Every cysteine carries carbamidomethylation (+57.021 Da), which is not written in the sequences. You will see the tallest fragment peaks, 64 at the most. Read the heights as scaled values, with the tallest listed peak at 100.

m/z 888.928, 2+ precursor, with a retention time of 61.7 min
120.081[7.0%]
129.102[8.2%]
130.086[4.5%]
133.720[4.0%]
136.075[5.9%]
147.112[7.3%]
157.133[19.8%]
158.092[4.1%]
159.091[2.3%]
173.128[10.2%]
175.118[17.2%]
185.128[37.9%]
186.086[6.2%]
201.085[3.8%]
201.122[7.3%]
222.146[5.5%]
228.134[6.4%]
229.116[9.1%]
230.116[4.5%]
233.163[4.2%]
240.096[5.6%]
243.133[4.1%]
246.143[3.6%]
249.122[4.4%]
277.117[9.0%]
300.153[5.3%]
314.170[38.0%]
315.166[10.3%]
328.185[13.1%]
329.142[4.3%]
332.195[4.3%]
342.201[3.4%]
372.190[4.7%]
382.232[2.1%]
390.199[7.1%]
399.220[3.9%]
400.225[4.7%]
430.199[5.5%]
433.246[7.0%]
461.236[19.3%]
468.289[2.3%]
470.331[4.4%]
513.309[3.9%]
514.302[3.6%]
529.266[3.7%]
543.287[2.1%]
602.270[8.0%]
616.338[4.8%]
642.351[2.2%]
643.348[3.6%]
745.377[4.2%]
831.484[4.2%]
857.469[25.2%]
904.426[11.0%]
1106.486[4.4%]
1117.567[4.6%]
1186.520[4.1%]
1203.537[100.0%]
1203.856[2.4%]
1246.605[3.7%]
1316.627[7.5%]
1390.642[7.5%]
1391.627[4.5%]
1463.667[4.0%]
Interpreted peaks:
175.12: y1
904.43: y7
1106.49: y9
1203.54: y10
602.27: y10^2
1316.63: y11
185.13: b2
314.17: b3
461.24: b4
158.09: y1-NH3
1186.52: y10-NH3
157.13: a2
433.25: a4
243.13: LE internal
249.12: EF-CO internal
277.12: EF internal
372.19: LEF-H2O internal
390.20: LEF internal
120.08: imm(F)
Candidates, best first: {"ALEFIPSDQQNEMVR": 0.99}
Modified residues: none; Theoretical neutral mass: 1775.8512 Da; Cleavages seen: 7 of 14

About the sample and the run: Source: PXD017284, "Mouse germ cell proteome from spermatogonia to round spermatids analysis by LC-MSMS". Organism: Mus musculus. The sample: material: male germ cells; fraction: fraction 1. The peptides come from proteins digested with trypsin. Instrument: Q Exactive HF (fragmentation by HCD).